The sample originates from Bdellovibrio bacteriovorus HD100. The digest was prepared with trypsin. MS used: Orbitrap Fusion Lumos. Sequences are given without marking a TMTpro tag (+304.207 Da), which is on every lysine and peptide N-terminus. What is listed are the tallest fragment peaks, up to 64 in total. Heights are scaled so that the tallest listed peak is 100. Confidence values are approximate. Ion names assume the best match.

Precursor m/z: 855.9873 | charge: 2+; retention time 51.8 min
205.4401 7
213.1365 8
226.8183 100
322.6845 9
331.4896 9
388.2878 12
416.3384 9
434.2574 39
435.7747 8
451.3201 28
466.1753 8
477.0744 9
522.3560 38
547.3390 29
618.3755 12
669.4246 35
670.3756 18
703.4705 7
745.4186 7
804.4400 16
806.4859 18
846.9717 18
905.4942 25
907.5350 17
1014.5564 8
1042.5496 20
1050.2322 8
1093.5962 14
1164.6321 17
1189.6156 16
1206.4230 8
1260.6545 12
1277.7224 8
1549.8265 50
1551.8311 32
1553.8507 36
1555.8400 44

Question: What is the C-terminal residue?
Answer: K, lysine.

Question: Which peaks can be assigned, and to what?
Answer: {"y1 +K": 451.3201, "y2 +A": 522.3560, "y3 +F": 669.4246, "y4 +H": 806.4859, "y5 +T": 907.5350, "y7 +GE": 1093.5962, "y8 +A": 1164.6321, "y9 +I": 1277.7224, "b1 +E": 434.2574, "b2 +I": 547.3390, "b3 +A": 618.3755, "b5 +GE": 804.4400, "b6 +T": 905.4942, "b7 +H": 1042.5496, "b8 +F": 1189.6156, "b9 +A": 1260.6545, "a7": 1014.5564}

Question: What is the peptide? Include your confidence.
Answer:
* EIAGETHFAK - 99%

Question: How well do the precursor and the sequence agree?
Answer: The deviation from the calculated m/z of 855.9872 is +0.2 ppm.

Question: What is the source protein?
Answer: Elongation factor G 1 (fusA1, Q6MJ13), residues 505 to 514.

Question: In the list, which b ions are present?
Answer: b1, b2, b3, b5, b6, b7, b8 and b9.

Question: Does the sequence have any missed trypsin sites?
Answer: No, none.